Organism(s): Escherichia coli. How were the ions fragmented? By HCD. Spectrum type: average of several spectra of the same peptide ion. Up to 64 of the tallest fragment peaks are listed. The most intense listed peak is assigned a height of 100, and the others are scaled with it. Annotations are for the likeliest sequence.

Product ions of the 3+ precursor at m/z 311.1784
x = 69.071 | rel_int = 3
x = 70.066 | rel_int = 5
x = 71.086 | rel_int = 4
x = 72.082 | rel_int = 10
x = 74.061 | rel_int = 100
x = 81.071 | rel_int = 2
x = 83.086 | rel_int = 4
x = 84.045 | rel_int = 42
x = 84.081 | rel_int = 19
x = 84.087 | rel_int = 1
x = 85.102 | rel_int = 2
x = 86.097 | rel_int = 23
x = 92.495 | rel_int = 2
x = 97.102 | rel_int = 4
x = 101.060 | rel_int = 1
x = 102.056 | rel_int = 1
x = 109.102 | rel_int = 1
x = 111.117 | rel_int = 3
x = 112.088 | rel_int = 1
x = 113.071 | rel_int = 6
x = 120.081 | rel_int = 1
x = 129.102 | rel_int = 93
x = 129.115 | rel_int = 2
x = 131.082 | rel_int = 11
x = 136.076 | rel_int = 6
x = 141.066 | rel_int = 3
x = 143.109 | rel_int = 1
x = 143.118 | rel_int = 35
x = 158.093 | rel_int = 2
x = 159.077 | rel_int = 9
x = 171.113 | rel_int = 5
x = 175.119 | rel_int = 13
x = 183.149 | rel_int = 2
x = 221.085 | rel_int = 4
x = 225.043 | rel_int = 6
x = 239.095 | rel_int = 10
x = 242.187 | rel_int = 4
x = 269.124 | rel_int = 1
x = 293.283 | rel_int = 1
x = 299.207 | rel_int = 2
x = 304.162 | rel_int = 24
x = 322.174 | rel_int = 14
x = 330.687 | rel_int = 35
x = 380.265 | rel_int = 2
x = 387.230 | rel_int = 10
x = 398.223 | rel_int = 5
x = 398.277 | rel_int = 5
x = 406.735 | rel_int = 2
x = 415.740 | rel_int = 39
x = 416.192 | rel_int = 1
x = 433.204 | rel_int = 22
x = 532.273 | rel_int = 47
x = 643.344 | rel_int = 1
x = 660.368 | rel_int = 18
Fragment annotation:
175.119,y1 +R
304.162,y2 +E
433.204,y3 +E
532.273,y4 +V
660.368,y5 +K
330.687,y5^2
387.230,y6^2 +L
415.740,y7^2 +G
159.077,b2 +TG
158.093,y1-NH3
643.344,y5-NH3
322.174,y5-NH3^2
406.735,y7-H2O^2
141.066,b2-H2O
74.061,a1
131.082,a2
143.118,int(GL-CO)
171.113,int(GL)
242.187,int(LK)
299.207,int(GLK)
398.277,int(GLKV)
72.082,V immonium
84.045,E-H2O immonium
84.081,K-NH3 immonium
86.097,L/I immonium
102.056,E immonium
112.088,R-NH3 immonium
129.115,R immonium
Call: TGLKVEER
Confidence in the match: very strong
Modifications: none; Molecular formula: C39H70N12O14; Calculated mass: 930.5134 Da; Intensity explained: 74%; Residues whose order the peaks leave open: none